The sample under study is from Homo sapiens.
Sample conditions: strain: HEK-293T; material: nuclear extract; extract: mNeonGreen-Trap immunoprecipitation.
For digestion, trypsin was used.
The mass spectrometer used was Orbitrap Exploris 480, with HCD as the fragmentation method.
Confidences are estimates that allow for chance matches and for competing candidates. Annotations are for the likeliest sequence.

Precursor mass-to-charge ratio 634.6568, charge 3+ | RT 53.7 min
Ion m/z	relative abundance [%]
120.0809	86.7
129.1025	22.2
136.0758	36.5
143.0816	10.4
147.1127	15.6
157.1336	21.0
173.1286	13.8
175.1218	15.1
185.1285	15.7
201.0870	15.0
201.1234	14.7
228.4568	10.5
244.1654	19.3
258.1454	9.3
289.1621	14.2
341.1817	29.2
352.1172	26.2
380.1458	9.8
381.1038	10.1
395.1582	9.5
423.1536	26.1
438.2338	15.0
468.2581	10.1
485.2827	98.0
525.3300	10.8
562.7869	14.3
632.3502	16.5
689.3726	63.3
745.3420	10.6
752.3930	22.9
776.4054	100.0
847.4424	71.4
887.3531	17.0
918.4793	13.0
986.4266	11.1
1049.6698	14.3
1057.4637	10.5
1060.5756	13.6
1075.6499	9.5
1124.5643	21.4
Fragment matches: 147.1127 = y1 +K; 1124.5643 = y9; 562.7869 = y9²⁺; 185.1285 = b2 +LA; 129.1025 = y1-H2O; 752.3930 = y6-NH3; 157.1336 = a2; 244.1654 = a3; 380.1458 = SEY internal; 120.0809 = F immonium; 136.0758 = Y immonium
Plausible peptides:
  LASEYLTPEEM(+15.99)VTFKK | weak, 60%
  anything else | weak, 40%